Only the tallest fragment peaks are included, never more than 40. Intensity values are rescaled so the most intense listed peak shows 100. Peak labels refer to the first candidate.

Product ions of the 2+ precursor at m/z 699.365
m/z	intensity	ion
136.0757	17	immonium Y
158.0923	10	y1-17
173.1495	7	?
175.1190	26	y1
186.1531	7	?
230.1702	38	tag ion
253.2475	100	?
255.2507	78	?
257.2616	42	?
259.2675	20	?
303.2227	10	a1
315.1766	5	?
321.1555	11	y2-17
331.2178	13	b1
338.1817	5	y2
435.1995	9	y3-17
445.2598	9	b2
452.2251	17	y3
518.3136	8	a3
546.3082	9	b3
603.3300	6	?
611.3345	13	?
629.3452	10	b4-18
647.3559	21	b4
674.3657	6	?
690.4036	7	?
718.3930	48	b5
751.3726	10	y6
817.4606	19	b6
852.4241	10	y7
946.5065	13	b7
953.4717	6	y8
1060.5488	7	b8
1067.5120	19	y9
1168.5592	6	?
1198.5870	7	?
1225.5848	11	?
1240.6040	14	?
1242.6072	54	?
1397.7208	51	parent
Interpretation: [TMT6plex]-TNTTAVENYR
Posterior probability: 0.99
Not ruled out: n/a
Elemental formula: C56[13C]4H97N16[15N]O21
Calculated mass: 1396.7149 Da
Share of listed intensity explained: 51%
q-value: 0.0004
Neutral mass: 1396.715 Da

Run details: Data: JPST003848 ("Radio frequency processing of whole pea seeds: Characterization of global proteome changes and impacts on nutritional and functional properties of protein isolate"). The sample analysed here came from Lathyrus oleraceus subsp. oleraceus. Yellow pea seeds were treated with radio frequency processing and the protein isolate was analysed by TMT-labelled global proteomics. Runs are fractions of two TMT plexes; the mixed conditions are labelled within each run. Experimental condition: material: seed protein isolate. Peptides were produced with trypsin as the protease. Tandem mass spectra were obtained on Q Exactive.